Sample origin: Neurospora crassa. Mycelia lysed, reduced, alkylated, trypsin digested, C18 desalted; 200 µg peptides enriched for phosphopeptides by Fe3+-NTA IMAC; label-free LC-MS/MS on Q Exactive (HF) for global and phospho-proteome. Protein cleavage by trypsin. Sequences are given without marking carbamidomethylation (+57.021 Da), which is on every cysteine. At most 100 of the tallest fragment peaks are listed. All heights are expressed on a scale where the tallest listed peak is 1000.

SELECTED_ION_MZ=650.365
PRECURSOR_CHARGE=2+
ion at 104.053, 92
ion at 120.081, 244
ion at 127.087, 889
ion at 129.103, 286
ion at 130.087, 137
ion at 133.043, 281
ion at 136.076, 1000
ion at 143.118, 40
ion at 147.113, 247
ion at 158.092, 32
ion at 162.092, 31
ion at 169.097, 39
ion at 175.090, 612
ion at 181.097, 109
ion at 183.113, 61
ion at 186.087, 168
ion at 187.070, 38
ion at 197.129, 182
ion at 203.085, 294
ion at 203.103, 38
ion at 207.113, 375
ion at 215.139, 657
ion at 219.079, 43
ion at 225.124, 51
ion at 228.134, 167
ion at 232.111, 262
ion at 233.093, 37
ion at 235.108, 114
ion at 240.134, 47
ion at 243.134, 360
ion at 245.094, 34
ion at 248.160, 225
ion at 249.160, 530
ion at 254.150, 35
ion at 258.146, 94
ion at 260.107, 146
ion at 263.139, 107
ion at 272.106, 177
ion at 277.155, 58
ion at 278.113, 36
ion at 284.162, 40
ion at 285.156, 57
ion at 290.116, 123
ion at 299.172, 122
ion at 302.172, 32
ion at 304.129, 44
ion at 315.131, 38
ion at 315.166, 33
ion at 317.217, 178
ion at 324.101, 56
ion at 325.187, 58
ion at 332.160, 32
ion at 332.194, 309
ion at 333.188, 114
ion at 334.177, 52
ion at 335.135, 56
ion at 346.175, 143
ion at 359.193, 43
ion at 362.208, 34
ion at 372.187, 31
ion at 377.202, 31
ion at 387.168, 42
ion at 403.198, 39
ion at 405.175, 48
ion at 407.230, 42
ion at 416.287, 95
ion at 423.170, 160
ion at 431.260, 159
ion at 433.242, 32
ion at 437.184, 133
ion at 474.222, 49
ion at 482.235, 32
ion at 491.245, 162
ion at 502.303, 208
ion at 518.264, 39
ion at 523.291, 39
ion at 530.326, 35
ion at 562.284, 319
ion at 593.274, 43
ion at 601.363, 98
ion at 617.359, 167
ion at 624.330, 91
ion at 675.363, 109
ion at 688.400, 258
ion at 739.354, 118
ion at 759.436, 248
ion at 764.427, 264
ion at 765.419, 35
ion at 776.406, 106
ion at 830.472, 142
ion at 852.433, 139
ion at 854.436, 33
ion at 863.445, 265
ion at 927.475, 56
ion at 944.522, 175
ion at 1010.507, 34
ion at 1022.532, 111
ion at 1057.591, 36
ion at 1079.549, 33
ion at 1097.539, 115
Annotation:
- 147.113: y1+
- 317.217: y3+
- 416.287: y4+
- 530.326: y5+
- 617.359: y6+
- 688.400: y7+
- 759.436: y8+
- 830.472: y9+
- 944.522: y10+
- 1057.591: y11+
- 243.134: b2+
- 129.103: y1-H2O+
- 130.087: y1-NH3+
- 407.230: y9-NH3++
- 225.124: b2-H2O+
- 523.291: b5-H2O+
- 1022.532: b11-H2O+
- 215.139: a2+
- 299.172: int. LNA
- 372.187: int. ASNV
Sequence: ELLNAAASNVGIK [firm, 99%]
PTMs: none | Theoretical neutral mass: 1298.7194 Da | Backbone bonds with an ion: 10 of 12 | Source protein: Long-chain-fatty-acid-CoA ligase 1 (NCU01654, Q7RWZ6) | Protein's organism: Neurospora crassa | Observed mass: 1298.715 Da